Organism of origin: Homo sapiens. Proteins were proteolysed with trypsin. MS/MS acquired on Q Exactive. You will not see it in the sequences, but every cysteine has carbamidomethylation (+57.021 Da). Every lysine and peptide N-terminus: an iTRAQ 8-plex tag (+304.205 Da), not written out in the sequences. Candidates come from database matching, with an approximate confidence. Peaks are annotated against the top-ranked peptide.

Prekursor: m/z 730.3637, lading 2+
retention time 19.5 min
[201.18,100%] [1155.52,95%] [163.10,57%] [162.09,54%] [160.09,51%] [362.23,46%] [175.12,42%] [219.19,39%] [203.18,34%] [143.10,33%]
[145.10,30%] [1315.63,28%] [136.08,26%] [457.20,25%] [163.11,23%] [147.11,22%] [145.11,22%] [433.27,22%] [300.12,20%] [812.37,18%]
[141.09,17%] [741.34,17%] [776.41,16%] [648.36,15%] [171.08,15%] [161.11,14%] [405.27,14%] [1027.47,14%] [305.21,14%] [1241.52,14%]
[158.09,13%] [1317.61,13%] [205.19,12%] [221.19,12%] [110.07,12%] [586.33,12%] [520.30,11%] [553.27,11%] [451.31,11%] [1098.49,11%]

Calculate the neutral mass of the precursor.
Multiplying (m/z − 1.00728) by 2 gives a neutral mass of 1458.713 Da.

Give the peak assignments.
{"imm Y": 136.08, "y1-17": 158.09, "y1": 175.12, "whole tag": 305.21, "b1": 362.23, "a2": 405.27, "b2": 433.27, "b3": 520.30, "y5": 553.27, "b4": 648.36, "y7": 741.34, "b6": 776.41, "y8": 812.37, "y10": 1027.47, "y11": 1098.49}

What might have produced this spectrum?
{"GASQAGMTGYGR": "near certain"}

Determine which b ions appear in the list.
b1, b2, b3, b4 and b6.

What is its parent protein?
Transgelin (TAGLN, Q01995), residues 184 to 195.

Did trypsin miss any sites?
None.